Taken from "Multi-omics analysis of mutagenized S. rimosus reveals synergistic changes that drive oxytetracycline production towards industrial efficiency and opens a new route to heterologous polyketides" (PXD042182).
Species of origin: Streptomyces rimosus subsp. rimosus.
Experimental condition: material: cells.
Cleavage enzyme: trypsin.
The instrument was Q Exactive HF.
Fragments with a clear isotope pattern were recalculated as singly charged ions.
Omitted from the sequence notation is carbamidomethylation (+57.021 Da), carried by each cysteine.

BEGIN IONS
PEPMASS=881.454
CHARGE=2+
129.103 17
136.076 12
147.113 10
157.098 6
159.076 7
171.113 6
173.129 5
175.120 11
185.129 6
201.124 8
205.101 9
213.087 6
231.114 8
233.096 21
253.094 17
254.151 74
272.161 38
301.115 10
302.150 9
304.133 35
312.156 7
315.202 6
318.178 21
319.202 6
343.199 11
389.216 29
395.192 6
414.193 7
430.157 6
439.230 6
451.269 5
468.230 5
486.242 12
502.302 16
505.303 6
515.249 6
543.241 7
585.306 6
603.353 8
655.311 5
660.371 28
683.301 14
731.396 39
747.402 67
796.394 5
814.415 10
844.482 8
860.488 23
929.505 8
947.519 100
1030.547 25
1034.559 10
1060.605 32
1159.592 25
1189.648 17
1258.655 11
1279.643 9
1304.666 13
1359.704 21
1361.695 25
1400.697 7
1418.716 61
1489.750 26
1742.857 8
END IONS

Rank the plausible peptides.
- TMAVTVEGELPESVTAK [secure]

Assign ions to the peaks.
129.10: y1-H2O
147.11: y1
201.12: y2-NH3
205.10: a2
233.10: b2
304.13: b3
319.20: y3
486.24: b5-H2O
505.30: y5
585.31: b6-H2O
731.40: y7
844.48: y8
1030.55: y10
1159.59: y11
1258.66: y12
1359.70: y13
Probable co-eluting peptide: GTLAGGDEISISGTLAGNK/2 at m/z 880.95, with b2 159.08, b3 272.16, y3 318.18, b4 343.20, y4 389.22, y5 502.30, y6 603.35, y7 660.37, y8 747.40, y9 860.49, y10 947.52, y11 1060.61, y12 1189.65, y14 1361.70, y15 1418.72, y16 1489.75